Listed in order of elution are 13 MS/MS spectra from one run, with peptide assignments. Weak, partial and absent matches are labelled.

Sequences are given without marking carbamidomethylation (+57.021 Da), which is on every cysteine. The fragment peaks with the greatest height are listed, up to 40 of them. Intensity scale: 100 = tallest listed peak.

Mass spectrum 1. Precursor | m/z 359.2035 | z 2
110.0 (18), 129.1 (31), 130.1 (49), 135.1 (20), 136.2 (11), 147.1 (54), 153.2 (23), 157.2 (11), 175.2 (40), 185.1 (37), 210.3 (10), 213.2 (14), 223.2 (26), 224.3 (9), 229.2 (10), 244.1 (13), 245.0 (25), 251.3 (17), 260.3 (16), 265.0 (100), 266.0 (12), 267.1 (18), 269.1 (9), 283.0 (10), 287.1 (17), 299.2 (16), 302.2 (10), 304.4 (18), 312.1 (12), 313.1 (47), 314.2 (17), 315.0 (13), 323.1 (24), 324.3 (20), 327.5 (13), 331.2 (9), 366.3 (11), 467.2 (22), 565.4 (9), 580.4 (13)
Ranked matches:
- HIDAGAK(+6) (almost certain, 99%)
Modified residues: a heavy SILAC label on K7 | Chemical formula: C24[13C]6H50N10O10 | Calculated mass: 716.3913 Da | Precursor mass error: +1.6 ppm | Matched intensity: 17% | Stretches of unproven order: A4-A6
Explained peaks: 153.2 y1; 467.2 y5; 580.4 y6; 251.3 b2; 366.3 b3; 565.4 b6; 135.1 y1-H2O; 223.2 a2

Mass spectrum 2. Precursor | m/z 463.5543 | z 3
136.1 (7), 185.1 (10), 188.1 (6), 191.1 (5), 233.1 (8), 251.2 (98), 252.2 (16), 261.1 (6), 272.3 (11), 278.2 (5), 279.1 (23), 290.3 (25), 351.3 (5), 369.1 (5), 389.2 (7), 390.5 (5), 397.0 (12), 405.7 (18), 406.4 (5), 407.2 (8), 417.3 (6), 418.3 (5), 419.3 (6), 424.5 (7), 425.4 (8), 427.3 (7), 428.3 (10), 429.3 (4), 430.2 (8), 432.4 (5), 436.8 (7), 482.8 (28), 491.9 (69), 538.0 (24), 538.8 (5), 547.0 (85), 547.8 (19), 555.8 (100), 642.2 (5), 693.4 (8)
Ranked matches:
- DYQGDGK(+6)DVDHK(+6) (more likely than not, 75%)
Explained peaks: 290.3 y2; 405.7 y7++; 491.9 y9++; 555.8 y10++; 279.1 b2; 407.2 b3; 272.3 y2-H2O; 397.0 y7-H2O++; 482.8 y9-H2O++; 547.0 y10-H2O++; 261.1 b2-H2O; 389.2 b3-H2O; 251.2 a2

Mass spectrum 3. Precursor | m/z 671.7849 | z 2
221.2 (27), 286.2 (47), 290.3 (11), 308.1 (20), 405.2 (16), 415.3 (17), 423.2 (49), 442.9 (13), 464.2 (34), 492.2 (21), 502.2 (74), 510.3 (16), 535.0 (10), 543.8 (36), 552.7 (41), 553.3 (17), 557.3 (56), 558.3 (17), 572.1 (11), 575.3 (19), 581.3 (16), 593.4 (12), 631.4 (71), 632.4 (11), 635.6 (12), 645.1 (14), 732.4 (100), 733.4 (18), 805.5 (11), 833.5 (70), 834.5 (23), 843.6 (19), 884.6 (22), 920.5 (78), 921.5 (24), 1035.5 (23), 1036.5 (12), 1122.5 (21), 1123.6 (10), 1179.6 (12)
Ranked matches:
- YGSDSTTESETR(+10) (almost certain, 99%)
Modified residues: a heavy SILAC label on R12 | Chemical formula: C46[13C]6H81N11[15N]4O26 | Calculated mass: 1341.5560 Da | Precursor mass error: -0.6 ppm | Matched intensity: 71% | Stretches of unproven order: T11-R12
Explained peaks: 286.2 y2; 415.3 y3; 502.2 y4; 631.4 y5; 732.4 y6; 833.5 y7; 920.5 y8; 1035.5 y9; 1122.5 y10; 1179.6 y11; 221.2 b2; 308.1 b3; 423.2 b4; 510.3 b5; 581.3 y11-H2O++; 290.3 b3-H2O; 405.2 b4-H2O; 492.2 b5-H2O; 593.4 b6-H2O; 632.4 y5 M+1; 733.4 y6 M+1; 834.5 y7 M+1; 921.5 y8 M+1; 1036.5 y9 M+1; 1123.6 y10 M+1

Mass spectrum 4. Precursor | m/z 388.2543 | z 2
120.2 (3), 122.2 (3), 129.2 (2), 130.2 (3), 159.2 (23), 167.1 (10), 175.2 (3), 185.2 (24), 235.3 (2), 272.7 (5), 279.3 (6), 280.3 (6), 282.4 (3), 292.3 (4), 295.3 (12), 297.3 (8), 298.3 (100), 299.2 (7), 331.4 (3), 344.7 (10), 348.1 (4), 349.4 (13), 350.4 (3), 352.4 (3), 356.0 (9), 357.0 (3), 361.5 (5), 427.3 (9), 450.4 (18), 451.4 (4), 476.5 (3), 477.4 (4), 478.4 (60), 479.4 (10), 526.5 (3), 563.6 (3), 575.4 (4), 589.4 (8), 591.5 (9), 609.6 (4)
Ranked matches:
- IALPVEK(+6) (highly likely, 95%)
Modified residues: a heavy SILAC label on K7 | Chemical formula: C30[13C]6H64N8O10 | Calculated mass: 774.4947 Da | Precursor mass error: -0.8 ppm | Matched intensity: 52% | Stretches of unproven order: I1-A2, P4-V5, E6-K7
Explained peaks: 282.4 y2; 478.4 y4; 591.5 y5; 185.2 b2; 298.3 b3; 167.1 b2-H2O; 479.4 y4 M+1

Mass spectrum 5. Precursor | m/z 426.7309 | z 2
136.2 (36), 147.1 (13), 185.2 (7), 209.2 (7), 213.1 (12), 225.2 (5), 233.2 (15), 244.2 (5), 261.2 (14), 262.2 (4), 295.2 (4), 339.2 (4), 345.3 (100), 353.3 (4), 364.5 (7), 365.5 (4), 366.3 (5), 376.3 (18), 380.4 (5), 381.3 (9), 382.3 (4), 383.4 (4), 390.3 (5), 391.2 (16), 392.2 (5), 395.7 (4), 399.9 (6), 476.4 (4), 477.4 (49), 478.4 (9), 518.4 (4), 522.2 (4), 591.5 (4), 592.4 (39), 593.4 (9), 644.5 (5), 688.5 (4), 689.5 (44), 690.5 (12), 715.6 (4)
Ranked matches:
- YPDPNIK(+6) (almost certain, 98%)
Modified residues: a heavy SILAC label on K7 | Chemical formula: C33[13C]6H59N9O12 | Calculated mass: 851.4484 Da | Precursor mass error: -1.4 ppm | Matched intensity: 61% | Stretches of unproven order: N5-K7
Explained peaks: 380.4 y3; 477.4 y4; 592.4 y5; 689.5 y6; 345.3 y6++; 261.2 b2; 376.3 b3; 233.2 a2; 478.4 y4 M+1; 593.4 y5 M+1; 690.5 y6 M+1

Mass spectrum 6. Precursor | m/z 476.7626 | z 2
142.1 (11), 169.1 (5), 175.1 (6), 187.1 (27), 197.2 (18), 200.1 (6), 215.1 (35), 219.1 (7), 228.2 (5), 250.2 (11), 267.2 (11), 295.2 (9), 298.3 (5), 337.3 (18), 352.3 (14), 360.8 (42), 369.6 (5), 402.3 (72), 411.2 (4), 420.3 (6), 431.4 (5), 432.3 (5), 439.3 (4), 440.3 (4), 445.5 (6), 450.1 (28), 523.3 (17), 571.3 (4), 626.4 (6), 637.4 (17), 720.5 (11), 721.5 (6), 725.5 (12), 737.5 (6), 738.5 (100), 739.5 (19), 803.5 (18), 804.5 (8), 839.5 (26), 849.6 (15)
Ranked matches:
- ITTNWSPK(+6) (almost certain, 99%)
Modified residues: a heavy SILAC label on K8 | Chemical formula: C37[13C]6H67N11O13 | Calculated mass: 951.5121 Da | Precursor mass error: -1.5 ppm | Matched intensity: 67% | Stretches of unproven order: P7-K8
Explained peaks: 250.2 y2; 337.3 y3; 523.3 y4; 637.4 y5; 738.5 y6; 839.5 y7; 420.3 y7++; 215.1 b2; 720.5 y6-H2O; 360.8 y6-H2O++; 197.2 b2-H2O; 298.3 b3-H2O; 187.1 a2; 402.3 a4; 739.5 y6 M+1

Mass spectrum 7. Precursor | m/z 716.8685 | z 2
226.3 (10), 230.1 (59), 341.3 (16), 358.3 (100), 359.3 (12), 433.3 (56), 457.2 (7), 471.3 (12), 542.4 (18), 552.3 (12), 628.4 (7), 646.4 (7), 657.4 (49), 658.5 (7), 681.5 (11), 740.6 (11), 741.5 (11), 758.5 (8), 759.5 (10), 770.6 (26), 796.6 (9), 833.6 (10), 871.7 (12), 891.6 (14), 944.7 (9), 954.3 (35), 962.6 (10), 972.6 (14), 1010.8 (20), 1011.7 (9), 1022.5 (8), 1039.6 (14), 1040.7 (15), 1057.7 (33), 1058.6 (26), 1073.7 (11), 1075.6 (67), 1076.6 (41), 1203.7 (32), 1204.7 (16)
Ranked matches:
- ANSSTTTLDAIKPN (almost certain, 99%)
Modified residues: none | Chemical formula: C59H101N17O24 | Calculated mass: 1431.7205 Da | Precursor mass error: +1.3 ppm | Matched intensity: 75% | Peptide ends: one end was not made by the enzyme | Stretches of unproven order: N2-S4, P13-N14
Explained peaks: 230.1 y2; 358.3 y3; 471.3 y4; 542.4 y5; 657.4 y6; 770.6 y7; 871.7 y8; 972.6 y9; 1073.7 y10; 681.5 y13++; 891.6 b9; 962.6 b10; 1075.6 b11; 1203.7 b12; 341.3 y3-NH3; 646.4 b7-NH3; 758.5 b8-H2O; 759.5 b8-NH3; 1057.7 b11-H2O; 433.3 a5; 359.3 y3 M+1; 658.5 y6 M+1; 1076.6 b11 M+1; 1204.7 b12 M+1

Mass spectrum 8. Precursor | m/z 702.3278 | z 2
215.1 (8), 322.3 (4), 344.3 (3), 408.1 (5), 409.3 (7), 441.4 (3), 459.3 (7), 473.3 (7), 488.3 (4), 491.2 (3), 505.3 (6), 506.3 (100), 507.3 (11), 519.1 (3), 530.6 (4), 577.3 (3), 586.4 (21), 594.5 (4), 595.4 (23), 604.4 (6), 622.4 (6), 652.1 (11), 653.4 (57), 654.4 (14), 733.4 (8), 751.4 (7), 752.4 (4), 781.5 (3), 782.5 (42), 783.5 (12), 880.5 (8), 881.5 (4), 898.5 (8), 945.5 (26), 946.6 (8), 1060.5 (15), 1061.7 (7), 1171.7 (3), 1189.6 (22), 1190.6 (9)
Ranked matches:
- TLEDYEFPSHR(+10) (almost certain, 99%)
Modified residues: a heavy SILAC label on R11 | Chemical formula: C56[13C]6H88N12[15N]4O21 | Calculated mass: 1402.6393 Da | Precursor mass error: +1.3 ppm | Matched intensity: 93% | Stretches of unproven order: H10-R11
Explained peaks: 322.3 y2; 409.3 y3; 506.3 y4; 653.4 y5; 782.5 y6; 945.5 y7; 473.3 y7++; 1060.5 y8; 1189.6 y9; 595.4 y9++; 652.1 y10++; 215.1 b2; 344.3 b3; 459.3 b4; 622.4 b5; 751.4 b6; 898.5 b7; 488.3 y4-H2O; 1171.7 y9-H2O; 586.4 y9-H2O++; 441.4 b4-H2O; 604.4 b5-H2O; 733.4 b6-H2O; 880.5 b7-H2O; 507.3 y4 M+1; 654.4 y5 M+1; 752.4 b6 M+1; 783.5 y6 M+1; 946.6 y7 M+1; 1061.7 y8 M+1; 1190.6 y9 M+1

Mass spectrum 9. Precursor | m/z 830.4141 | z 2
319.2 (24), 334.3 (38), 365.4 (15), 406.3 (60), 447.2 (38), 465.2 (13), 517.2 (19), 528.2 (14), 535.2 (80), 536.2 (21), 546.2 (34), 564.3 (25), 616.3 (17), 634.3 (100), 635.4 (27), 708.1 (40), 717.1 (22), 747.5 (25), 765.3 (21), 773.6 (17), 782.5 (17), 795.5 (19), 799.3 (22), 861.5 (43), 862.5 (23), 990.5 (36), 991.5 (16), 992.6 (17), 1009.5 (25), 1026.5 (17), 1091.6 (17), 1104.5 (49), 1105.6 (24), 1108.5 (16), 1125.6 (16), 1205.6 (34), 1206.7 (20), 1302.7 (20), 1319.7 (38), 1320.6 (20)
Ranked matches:
- LNLNTNENIVESN(deam)GK (highly likely, 95%)
Modified residues: deamidation on N13 | Chemical formula: C68H114N20O28 | Calculated mass: 1658.8111 Da | Precursor mass error: +1.5 ppm | Matched intensity: 74% | Stretches of unproven order: L1-N2, N13-K15
Explained peaks: 319.2 y3; 406.3 y4; 535.2 y5; 634.3 y6; 747.5 y7; 861.5 y8; 990.5 y9; 1104.5 y10; 1205.6 y11; 1319.7 y12; 717.1 y13++; 799.3 b7; 1026.5 b9; 1125.6 b10; 517.2 y5-H2O; 616.3 y6-H2O; 365.4 y7-H2O++; 1302.7 y12-NH3; 782.5 b7-NH3; 1009.5 b9-NH3; 1108.5 b10-NH3; 536.2 y5 M+1; 635.4 y6 M+1; 862.5 y8 M+1; 991.5 y9 M+1; 1105.6 y10 M+1; 1206.7 y11 M+1; 1320.6 y12 M+1

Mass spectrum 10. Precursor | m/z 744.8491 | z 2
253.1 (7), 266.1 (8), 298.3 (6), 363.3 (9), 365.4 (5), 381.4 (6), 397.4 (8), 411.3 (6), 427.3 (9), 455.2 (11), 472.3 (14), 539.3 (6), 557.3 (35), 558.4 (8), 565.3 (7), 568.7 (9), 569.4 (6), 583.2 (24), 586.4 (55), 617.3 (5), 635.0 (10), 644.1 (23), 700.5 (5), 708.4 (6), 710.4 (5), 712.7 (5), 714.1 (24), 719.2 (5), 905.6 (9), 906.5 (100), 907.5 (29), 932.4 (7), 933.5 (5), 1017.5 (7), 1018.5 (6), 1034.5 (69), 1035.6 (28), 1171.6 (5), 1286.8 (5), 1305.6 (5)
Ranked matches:
- TTDHQYWCVLR(+10) (almost certain, 99%)
Modified residues: a heavy SILAC label on R11 | Chemical formula: C59[13C]6H95N15[15N]4O19S | Calculated mass: 1487.6855 Da | Precursor mass error: -1.2 ppm | Matched intensity: 76% | Stretches of unproven order: T1-D3, Y6-W7, L10-R11
Explained peaks: 298.3 y2; 397.4 y3; 557.3 y4; 906.5 y6; 1034.5 y7; 1171.6 y8; 586.4 y8++; 455.2 b4; 583.2 b5; 932.4 b7; 539.3 y4-H2O; 1017.5 y7-NH3; 635.0 y9-H2O++; 565.3 b5-H2O; 427.3 a4; 644.1 y9++ or b10-H2O++; 558.4 y4 M+1; 907.5 y6 M+1; 1018.5 y7-NH3 M+1; 1035.6 y7 M+1

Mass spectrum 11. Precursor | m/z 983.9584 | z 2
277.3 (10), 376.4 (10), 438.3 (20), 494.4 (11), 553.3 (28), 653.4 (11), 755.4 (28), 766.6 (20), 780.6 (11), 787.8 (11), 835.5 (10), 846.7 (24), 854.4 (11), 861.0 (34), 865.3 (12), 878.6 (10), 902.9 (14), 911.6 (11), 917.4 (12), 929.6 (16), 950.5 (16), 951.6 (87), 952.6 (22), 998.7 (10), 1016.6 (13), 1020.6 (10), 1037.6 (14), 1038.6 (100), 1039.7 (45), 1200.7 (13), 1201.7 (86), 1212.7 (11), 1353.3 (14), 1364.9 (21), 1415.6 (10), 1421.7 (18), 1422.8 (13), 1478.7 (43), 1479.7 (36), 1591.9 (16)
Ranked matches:
- FEVIGGYYSPVSDN(deam)YQK (highly likely, 90%)
- FEVIGGYYSPVSDNYQ(deam)K (less likely, 5%)
The site of the modification is ambiguous.
Modified residues: deamidation on N14 | Chemical formula: C91H127N19O30 | Calculated mass: 1965.8996 Da | Precursor mass error: +1.3 ppm | Matched intensity: 74% | Stretches of unproven order: F1-E2, S12-D13, Y15-K17
Explained peaks (first sequence): 438.3 y3; 553.3 y4; 755.4 y6; 854.4 y7; 951.6 y8; 1038.6 y9; 1201.7 y10; 1364.9 y11; 1421.7 y12; 1478.7 y13; 1591.9 y14; 277.3 b2; 376.4 b3; 766.6 b7; 929.6 b8; 1016.6 b9; 1212.7 b11; 1020.6 y9-H2O; 911.6 b8-H2O; 952.6 y8 M+1; 1039.7 y9 M+1; 1422.8 y12 M+1; 1479.7 y13 M+1

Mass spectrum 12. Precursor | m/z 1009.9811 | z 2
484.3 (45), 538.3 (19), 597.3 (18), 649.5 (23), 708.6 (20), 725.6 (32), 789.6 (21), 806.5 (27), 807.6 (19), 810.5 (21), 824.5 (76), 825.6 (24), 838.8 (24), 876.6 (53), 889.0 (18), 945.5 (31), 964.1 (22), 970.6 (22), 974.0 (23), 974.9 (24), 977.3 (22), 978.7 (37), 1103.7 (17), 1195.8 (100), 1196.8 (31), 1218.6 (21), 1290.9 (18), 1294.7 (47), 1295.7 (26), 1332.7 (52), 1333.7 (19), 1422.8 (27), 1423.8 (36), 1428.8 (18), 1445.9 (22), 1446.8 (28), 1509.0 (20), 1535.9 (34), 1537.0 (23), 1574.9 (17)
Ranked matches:
- ELTTEIDNNIEQISSYK, carrying a sodium ion in place of a proton (+21.982 Da) at an undetermined site (highly likely, 90%)
Explained peaks: 484.3 y4; 597.3 y5; 725.6 y6; 1195.8 y10; 1423.8 y12; 1574.9 y13; 838.8 y14++; 889.0 y15++; 945.5 y16++; 824.5 b7; 1294.7 b11; 1422.8 b12; 1535.9 b13; 708.6 y6-NH3; 806.5 b7-H2O; 825.6 b7 M+1; 1196.8 y10 M+1; 1295.7 b11 M+1; 1537.0 b13 M+1

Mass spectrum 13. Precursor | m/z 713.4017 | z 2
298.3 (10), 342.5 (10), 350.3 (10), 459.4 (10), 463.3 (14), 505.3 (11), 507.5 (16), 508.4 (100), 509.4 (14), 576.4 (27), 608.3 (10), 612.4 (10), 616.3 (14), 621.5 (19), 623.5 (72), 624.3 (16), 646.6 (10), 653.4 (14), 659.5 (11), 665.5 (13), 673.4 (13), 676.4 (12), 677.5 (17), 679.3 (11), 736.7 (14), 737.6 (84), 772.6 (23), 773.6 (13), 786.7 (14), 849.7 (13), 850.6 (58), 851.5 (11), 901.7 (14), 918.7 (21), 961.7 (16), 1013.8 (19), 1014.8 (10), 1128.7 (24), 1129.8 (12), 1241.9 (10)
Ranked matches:
- ALIDYLNDPLLR(+10) (almost certain, 99%)
Modified residues: a heavy SILAC label on R12 | Chemical formula: C59[13C]6H106N12[15N]4O19 | Calculated mass: 1424.7903 Da | Precursor mass error: -1.0 ppm | Matched intensity: 57% | Stretches of unproven order: A1-L2, I3-D4, P9-R12
Explained peaks: 508.4 y4; 623.5 y5; 737.6 y6; 850.6 y7; 507.5 y8++; 621.5 y10++; 576.4 b5; 918.7 b8; 298.3 y2 or b3; 1128.7 y9 or b10; 509.4 y4 M+1; 624.3 y5 M+1; 851.5 y7 M+1

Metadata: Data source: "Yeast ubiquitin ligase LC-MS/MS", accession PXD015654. The origin of the sample is Saccharomyces cerevisiae. Sample conditions: material: cells; medium: synthetic complete medium (SILAC light/heavy); time: early logarithmic phase. Proteins were cut into peptides with trypsin. Which instrument and fragmentation? LTQ Orbitrap Velos and CID. Fragment tolerance: 0.5 m/z.